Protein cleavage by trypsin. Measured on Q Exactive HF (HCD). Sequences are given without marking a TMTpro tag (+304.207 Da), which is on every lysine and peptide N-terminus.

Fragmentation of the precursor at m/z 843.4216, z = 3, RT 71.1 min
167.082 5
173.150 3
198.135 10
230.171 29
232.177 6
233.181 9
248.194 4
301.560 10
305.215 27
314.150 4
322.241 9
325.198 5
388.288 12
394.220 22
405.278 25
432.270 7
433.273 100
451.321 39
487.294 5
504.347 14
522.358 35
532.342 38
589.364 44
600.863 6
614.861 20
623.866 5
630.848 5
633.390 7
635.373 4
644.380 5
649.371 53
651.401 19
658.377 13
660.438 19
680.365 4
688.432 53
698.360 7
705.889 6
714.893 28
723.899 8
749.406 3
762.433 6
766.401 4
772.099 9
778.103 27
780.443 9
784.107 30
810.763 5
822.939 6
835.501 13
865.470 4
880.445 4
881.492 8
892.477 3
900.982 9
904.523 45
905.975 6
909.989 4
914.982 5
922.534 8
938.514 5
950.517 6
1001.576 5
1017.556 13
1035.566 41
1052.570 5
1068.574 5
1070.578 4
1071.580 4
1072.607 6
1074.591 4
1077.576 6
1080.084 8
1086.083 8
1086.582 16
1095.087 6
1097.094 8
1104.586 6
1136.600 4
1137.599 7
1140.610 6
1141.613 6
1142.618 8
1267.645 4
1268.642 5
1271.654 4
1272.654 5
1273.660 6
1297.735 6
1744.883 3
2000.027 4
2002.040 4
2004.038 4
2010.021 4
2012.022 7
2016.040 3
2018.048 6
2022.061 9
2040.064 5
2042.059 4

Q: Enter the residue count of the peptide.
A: The peptide has 17 residues.

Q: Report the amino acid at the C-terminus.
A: Lysine [K].

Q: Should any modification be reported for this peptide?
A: Yes, it has phosphorylation on S6 and phosphorylation on S10.

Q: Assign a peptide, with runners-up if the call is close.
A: QVGVFS[Phospho]PARS[Phospho]PGTEEAK (prob. 0.99)

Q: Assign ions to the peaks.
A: 305.215 [whole tag], 325.198 [int. PAR], 405.278 [a1], 433.273 [b1], 451.321 [y1], 504.347 [a2], 522.358 [y2], 532.342 [b2], 589.364 [b3], 614.861 [b9-98^2+], 630.848 [y9-98^2+], 633.390 [y3-18], 651.401 [y3], 660.438 [a4], 688.432 [b4], 698.360 [b10-98^2+], 714.893 [y11-98^2+], 762.433 [y4-18], 780.443 [y4], 810.763 [parent-98^3+], 835.501 [b5], 881.492 [y5], 904.523 [b6-98], 938.514 [y6], 1001.576 [b7-98], 1017.556 [y7-18], 1035.566 [y7], 1072.607 [b8-98], 1104.586 [y8-98]

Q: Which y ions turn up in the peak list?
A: y1, y2, y3, y4, y5, y6 and y7.

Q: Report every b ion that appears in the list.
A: b1, b2, b3, b4 and b5.

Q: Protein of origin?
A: [F-actin]-monooxygenase MICAL3 (Mical3, Q8CJ19), residues 1162 to 1178.

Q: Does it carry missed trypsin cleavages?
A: 1; cleavage was missed after R9.